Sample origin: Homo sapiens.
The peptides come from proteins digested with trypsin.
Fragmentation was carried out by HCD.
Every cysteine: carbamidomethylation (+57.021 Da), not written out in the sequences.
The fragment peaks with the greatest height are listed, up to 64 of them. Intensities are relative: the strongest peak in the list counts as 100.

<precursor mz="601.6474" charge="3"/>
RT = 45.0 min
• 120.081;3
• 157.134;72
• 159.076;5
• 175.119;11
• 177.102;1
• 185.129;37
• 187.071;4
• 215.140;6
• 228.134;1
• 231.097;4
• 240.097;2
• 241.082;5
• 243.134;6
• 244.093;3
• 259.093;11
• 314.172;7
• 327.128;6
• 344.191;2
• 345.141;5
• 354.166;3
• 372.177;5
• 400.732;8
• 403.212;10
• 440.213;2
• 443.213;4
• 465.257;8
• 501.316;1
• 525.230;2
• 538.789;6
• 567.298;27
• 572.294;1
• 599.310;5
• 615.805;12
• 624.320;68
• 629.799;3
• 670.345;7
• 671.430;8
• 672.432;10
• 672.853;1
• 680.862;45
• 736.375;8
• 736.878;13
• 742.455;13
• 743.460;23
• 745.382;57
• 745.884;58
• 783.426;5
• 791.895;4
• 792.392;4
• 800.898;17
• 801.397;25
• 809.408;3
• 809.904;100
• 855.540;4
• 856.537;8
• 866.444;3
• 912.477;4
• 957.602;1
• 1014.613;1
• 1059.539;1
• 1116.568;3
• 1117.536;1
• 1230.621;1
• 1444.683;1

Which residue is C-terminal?
Residue: arginine (R).

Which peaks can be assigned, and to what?
y(1)+ +R 175.119, y(3)+ +PM 403.212, y(6)++ +AGR 344.191, y(7)++ +L 400.732, y(8)++ +E 465.257, y(9)++ +F 538.789, y(10)++ +G 567.298, y(11)++ +N 624.320, y(12)++ +L 680.862, y(13)++ +Q[Deamidated] 745.382, y(14)++ +E 809.904, y(15)++ +L 866.444, b(2)+ +AL 185.129, b(3)+ +E 314.172, b(4)+ +Q[Deamidated] 443.213, b(6)+ +LN 670.345, b(10)+ 1116.568, y(5)-NH3+ 599.310, y(7)-NH3+ 783.426, y(8)-NH3+ 912.477, y(9)-NH3+ 1059.539, y(11)-NH3++ 615.805, y(13)-H2O++ 736.375, y(13)-NH3++ 736.878, y(14)-H2O++ 800.898, y(14)-NH3++ 801.397, a(2)+ 157.134, internal LE-CO 215.140, internal LN 228.134, internal EQ[Deamidated]-CO 231.097, internal EQ[Deamidated]-H2O 241.082, internal LE 243.134, internal EQ[Deamidated] 259.093, internal LEQ[Deamidated]-H2O 354.166, internal LEQ[Deamidated] 372.177, immonium F 120.081, y(13)++ M+1 745.884

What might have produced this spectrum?
ALEQ[Deamidated]LNGFELAGRPMR (prob. 0.99)

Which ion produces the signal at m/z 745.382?
m/z 745.382 is identified as y(13)++, representing the last 13 residues (QLNGFELAGRPMR), charge 2+.